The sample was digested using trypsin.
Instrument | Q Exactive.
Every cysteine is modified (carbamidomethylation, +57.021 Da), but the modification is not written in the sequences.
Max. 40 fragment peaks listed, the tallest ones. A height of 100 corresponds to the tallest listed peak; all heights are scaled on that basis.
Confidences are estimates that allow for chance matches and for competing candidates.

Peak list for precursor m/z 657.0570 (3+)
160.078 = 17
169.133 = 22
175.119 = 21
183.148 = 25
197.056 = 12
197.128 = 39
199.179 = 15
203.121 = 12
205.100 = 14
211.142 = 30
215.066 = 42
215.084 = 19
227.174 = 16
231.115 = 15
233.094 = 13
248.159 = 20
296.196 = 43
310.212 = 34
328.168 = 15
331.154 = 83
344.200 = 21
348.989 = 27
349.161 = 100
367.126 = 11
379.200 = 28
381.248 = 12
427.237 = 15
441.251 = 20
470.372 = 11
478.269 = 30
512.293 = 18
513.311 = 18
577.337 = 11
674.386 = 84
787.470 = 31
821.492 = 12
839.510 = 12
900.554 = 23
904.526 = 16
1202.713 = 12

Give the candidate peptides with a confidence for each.
MTILAPIVMVLLPVVMTK
Assignment confidence: 99%

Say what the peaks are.
248.16 y2, 379.20 y3, 478.27 y4, 577.34 y5, 674.39 y6, 787.47 y7, 900.55 y8, 233.09 b2, 839.51 b8, 215.08 b2-18, 328.17 b3-18, 441.25 b4-18, 512.29 b5-18, 821.49 b8-18, 205.10 a2, 296.20 int. PVV, 310.21 int. PIV, 344.20 int. IVM, 381.25 int. APIV, 427.24 int. PVVM

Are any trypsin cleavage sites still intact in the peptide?
None present.

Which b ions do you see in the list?
b2 and b8.

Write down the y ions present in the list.
y2, y3, y4, y5, y6, y7 and y8.